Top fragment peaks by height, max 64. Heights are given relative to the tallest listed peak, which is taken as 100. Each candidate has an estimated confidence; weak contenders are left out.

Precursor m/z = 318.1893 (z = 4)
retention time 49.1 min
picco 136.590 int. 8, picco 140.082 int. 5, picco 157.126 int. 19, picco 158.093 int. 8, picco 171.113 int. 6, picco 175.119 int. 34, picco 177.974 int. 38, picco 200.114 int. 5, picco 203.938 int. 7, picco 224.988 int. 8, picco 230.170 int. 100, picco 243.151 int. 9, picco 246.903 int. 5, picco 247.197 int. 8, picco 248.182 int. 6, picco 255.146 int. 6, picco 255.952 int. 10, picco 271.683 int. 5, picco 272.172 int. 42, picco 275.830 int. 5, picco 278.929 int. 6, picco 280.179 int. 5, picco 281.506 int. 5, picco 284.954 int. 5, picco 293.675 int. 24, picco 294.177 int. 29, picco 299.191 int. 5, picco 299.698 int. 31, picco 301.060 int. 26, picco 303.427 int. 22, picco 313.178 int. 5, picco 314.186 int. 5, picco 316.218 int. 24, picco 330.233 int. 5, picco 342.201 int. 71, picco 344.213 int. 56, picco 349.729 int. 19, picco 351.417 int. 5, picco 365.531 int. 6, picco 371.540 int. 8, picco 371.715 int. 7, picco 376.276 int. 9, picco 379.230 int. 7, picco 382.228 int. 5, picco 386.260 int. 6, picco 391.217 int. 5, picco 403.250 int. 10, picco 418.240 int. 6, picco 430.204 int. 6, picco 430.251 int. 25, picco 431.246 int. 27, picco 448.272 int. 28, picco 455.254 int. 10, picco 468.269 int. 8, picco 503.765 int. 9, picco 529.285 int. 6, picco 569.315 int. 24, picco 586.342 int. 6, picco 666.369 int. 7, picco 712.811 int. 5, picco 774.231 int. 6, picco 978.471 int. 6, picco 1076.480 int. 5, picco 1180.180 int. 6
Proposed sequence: [TMT6plex]-NSRPTGRPR, very high
Modified residues: a TMT 6/10/11-plex tag on the N-terminus | Theoretical neutral mass: 1268.7265 Da | Error: +1.3 ppm | Matched intensity: 54% | Bond coverage: 7 of 8 | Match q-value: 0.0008 | Protein match: Serine/arginine-rich splicing factor 10 (SRSF10, O75494) | Residues: 146-154 | Precursor neutral mass: 1268.728 Da | Order taken from the database: G6-R7
Explained peaks: 136.590 is y2^2+, 158.093 is y1-NH3, 175.119 is y1, 230.170 is tag ion, 243.151 is y4^2+, 255.146 is y2-NH3, 272.172 is y2, 293.675 is y5^2+, 294.177 is b3^2+, 316.218 is a1, 342.201 is y6^2+, 344.213 is b1, 403.250 is a2, 431.246 is b2, 455.254 is y8-NH3^2+, 468.269 is y4-NH3, 569.315 is y5-NH3, 586.342 is y5, 666.369 is y6-NH3

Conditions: The sample under study is from Homo sapiens. The sample: material: lung tissue; clinical group: never-smoker lung adenocarcinoma without EGFR or ALK alteration; extract: tryptic peptides, high-pH reversed-phase fraction, global proteome; fraction: 10. Digestion was done with trypsin. Spectra were recorded on Q Exactive using HCD fragmentation.